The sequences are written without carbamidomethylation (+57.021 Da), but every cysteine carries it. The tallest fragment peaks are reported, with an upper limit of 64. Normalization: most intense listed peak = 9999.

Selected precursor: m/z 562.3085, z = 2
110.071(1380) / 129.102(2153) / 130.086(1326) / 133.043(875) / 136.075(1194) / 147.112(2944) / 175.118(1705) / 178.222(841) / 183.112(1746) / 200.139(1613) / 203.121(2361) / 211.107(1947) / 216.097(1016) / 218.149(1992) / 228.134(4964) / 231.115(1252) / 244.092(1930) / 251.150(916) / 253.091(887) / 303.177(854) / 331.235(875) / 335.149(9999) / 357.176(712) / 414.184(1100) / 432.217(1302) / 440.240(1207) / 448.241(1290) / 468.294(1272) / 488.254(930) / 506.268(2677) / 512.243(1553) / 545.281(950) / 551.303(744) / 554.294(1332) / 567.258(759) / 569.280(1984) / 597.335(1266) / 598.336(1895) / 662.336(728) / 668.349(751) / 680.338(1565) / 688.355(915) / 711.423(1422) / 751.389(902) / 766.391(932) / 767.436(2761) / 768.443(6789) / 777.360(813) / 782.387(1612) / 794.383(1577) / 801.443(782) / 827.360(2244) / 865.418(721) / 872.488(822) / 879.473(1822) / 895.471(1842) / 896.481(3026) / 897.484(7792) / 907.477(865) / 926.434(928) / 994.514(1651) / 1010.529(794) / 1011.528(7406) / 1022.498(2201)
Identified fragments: 147.11 [y1 +K]; 218.15 [y2 +A]; 331.24 [y3 +L]; 468.29 [y4 +H]; 597.34 [y5 +E]; 767.44 [y7 +GL]; 896.48 [y8 +E]; 1010.53 [y9 +N]; 228.13 [b2 +IN]; 357.18 [b3 +E]; 129.10 [y1-H2O]; 130.09 [y1-NH3]; 211.11 [b2-NH3]; 200.14 [a2]; 110.07 [H immonium]
Best match: INEGLEHLAK - high, 99%
Modified residues: none; Molecular formula: C49H82N14O16; Mass error: -0.8 ppm; Explained intensity: 24%; Protein: Gamma-soluble NSF attachment protein (NAPG, Q99747); Location: 6-15; Organism: Homo sapiens; Order not fixed by the main ion series: G4-L5

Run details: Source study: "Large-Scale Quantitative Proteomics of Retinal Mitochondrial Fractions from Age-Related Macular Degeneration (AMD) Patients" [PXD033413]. Species sampled: Homo sapiens. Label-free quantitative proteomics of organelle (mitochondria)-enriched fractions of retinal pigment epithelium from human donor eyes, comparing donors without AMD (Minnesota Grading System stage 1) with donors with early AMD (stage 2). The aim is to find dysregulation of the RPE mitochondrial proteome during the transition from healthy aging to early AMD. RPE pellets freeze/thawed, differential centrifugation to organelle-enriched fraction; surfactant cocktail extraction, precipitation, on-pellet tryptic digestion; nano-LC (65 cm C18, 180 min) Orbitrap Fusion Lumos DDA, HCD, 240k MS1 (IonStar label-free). The sample: material: retinal pigment epithelium, organelle-enriched fraction; clinical group: early AMD (Minnesota Grading System stage 2). Digested with trypsin. The instrument was Orbitrap Fusion Lumos.